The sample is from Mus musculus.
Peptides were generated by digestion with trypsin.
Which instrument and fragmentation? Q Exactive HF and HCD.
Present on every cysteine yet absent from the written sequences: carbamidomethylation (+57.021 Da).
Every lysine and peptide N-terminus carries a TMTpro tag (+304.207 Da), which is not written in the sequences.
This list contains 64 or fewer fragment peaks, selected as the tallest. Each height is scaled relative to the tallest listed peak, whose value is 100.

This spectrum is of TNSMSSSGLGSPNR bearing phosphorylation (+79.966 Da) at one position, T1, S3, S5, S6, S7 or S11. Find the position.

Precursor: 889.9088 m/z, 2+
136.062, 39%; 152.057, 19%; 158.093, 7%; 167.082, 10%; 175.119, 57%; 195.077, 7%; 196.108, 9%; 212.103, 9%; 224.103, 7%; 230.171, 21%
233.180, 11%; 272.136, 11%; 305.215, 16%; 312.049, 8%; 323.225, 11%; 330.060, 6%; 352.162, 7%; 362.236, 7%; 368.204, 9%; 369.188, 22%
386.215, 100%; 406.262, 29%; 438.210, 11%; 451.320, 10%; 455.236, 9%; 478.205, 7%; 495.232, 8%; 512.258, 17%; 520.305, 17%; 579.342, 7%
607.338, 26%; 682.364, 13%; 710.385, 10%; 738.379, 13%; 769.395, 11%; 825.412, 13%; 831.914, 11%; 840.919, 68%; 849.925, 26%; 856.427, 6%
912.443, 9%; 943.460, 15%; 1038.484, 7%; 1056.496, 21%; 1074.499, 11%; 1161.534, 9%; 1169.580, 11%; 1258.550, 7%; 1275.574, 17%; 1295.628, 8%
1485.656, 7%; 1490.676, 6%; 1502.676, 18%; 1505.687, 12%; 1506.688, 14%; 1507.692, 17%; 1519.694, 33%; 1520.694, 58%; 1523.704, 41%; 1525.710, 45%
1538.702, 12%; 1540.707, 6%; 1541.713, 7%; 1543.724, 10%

Position of the modification: S11. Written out: TNSMSSSGLGS(ph)PNR. The ion evidence from b8 at 1056.496 and b9 at 1169.580 matches a modified S11 and not a modification on S7. The signal assigned to b6 at 912.443, b8 at 1056.496 and b9 at 1169.580 is compatible with S11 and not with S6. With the modification on S11 there is a fit to b5 at 825.412, b8 at 1056.496 and b9 at 1169.580; with it on S5 there is not.

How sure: 0.99
Ion assignments: y1 = 175.119; y3 = 386.215; b1 = 406.262; b2 = 520.305; b3 = 607.338; b4 = 738.379; b5 = 825.412; b6 = 912.443; b8 = 1056.496; b9 = 1169.580; y1-NH3 = 158.093; y2-NH3 = 272.136; y3-H2O = 368.204; y3-NH3 = 369.188; y4-H3PO4 = 455.236; y5-H3PO4 = 512.258; y7-H3PO4 = 682.364; y8-H3PO4 = 769.395; y9-H3PO4 = 856.427; y10-H3PO4 = 943.460; y11-H3PO4 = 1074.499; y12-H3PO4 = 1161.534; y13-H3PO4 = 1275.574; b8-H2O = 1038.484; b11-H3PO4 = 1295.628; a3 = 579.342; a4 = 710.385; prec-H3PO4++ = 840.919; PN internal = 212.103; whole tag = 305.215